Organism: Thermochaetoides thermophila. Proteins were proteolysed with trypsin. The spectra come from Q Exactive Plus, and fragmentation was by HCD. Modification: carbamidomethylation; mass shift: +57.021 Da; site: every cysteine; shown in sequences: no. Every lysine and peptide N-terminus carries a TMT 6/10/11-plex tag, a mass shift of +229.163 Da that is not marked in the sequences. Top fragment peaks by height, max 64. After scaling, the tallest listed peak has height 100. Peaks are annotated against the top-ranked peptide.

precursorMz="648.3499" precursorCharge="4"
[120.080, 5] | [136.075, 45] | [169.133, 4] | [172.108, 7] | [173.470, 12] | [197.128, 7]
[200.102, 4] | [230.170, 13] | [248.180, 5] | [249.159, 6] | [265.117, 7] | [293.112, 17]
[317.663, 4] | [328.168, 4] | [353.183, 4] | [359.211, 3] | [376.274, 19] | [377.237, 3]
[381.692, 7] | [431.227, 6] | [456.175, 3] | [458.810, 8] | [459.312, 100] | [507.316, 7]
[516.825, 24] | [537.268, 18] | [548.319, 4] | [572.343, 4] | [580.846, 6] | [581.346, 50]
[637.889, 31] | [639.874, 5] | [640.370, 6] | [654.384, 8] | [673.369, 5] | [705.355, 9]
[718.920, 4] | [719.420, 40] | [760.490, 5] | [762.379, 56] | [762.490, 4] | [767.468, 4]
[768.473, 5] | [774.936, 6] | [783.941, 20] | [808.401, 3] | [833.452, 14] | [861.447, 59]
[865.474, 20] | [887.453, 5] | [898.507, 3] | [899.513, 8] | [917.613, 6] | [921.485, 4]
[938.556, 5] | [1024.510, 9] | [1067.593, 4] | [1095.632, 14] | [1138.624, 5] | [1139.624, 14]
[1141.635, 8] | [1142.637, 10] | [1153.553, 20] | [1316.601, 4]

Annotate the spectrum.
376.27 (y1), 917.61 (y4), 459.31 (y4^2), 516.83 (y5^2), 581.35 (y6^2), 637.89 (y7^2), 719.42 (y8^2), 783.94 (y9^2), 865.47 (y10^2), 377.24 (b1), 537.27 (b2), 705.36 (b4), 762.38 (b5), 861.45 (b6), 1024.51 (b7), 1153.55 (b8), 572.34 (y6-18^2), 774.94 (y9-18^2), 833.45 (a6), 265.12 (internal-YE-28), 293.11 (internal-YE), 456.18 (internal-YEY), 120.08 (immonium F), 136.08 (immonium Y), 230.17 (intact tag)

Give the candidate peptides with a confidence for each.
- FCPAGVYEYIEDPSKK | 0.99

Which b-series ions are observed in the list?
b1, b2, b4, b5, b6, b7 and b8.

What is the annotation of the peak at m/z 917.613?
At m/z 917.613: y4, corresponding to the last 4 residues (PSKK), charge 1+.

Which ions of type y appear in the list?
y1, y4, y5, y6, y7, y8, y9 and y10.